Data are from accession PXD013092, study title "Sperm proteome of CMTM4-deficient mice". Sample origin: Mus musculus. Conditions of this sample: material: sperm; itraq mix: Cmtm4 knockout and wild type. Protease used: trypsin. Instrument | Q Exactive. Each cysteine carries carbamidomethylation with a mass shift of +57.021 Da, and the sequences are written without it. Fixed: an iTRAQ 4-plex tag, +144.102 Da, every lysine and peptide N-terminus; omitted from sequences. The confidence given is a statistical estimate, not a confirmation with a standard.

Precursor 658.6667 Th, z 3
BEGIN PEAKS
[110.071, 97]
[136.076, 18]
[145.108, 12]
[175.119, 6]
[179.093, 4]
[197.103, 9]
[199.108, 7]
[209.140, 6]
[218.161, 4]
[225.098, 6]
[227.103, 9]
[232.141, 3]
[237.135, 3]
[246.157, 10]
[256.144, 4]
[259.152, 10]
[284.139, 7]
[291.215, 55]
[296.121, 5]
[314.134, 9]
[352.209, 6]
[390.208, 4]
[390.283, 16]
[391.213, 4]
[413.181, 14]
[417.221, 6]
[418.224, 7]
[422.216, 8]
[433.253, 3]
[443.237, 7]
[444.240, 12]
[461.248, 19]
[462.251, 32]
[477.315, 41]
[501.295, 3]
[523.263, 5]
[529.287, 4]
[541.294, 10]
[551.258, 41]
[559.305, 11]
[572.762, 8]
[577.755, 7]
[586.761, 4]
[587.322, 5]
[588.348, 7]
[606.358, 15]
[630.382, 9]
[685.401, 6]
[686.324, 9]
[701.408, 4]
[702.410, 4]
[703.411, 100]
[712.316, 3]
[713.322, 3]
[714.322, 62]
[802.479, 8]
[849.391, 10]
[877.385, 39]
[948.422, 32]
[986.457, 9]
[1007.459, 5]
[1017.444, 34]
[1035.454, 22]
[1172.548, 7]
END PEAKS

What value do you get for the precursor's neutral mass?
Mass (neutral) 1972.978 Da, computed as (m/z − 1.00728) × 3.

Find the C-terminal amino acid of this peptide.
K = lysine.

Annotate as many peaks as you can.
703.411 y5
110.071 imm H
714.322 b4
291.215 y1
551.258 b3
477.315 y3
877.385 b5
1017.444 b7-18
948.422 b6
1035.454 b7
136.076 imm Y
390.283 y2
606.358 y4
145.108 intact tag
259.152 b1
849.391 a5
314.134 internal PES
686.324 a4
197.103 internal SH-28
227.103 internal PE
422.216 b2
802.479 y6
199.108 internal PE-28
577.755 b8-18^2
588.348 y4-18
209.140 internal HV-28
225.098 internal SH
352.209 y5^2
685.401 y5-18
523.263 a3
1007.459 a7
586.761 b8^2
237.135 internal HV

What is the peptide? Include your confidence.
NYEYYASHVPESVK
Certainty: firm, 99%

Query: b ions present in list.
b1, b2, b3, b4, b5, b6, b7 and b8.